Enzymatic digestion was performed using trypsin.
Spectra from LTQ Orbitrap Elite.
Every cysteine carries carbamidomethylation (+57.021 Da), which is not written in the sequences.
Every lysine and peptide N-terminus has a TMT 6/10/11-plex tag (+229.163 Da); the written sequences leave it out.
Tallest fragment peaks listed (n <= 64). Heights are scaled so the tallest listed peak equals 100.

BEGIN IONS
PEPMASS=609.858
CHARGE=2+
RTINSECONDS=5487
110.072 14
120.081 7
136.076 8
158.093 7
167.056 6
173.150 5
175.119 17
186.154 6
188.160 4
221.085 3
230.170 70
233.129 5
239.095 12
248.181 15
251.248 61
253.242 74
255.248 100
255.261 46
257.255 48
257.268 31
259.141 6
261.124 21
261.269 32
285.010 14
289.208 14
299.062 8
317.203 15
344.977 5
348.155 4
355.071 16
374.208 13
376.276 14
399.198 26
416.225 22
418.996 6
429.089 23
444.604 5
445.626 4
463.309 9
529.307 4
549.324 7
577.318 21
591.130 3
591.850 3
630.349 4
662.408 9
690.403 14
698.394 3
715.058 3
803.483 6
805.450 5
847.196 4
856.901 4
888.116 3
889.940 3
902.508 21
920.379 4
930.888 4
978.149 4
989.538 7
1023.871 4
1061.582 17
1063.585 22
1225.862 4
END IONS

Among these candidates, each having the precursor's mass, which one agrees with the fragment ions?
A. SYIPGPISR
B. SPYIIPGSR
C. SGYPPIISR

It's B: SPYIIPGSR. Matched fragment ions of the b and y series: 5 for A, 9 for B and 3 for C.

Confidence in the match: confident, 99%
Annotation:
y1 +R	175.119
y4 +PGS	416.225
y5 +I	529.307
y7 +YI	805.450
y8 +P	902.508
b1 +S	317.203
b3 +PY	577.318
b4 +I	690.403
b5 +I	803.483
y1-NH3	158.093
y4-NH3	399.198
a1	289.208
a3	549.324
a4	662.408
Imm-Y	136.076
tag ion	230.170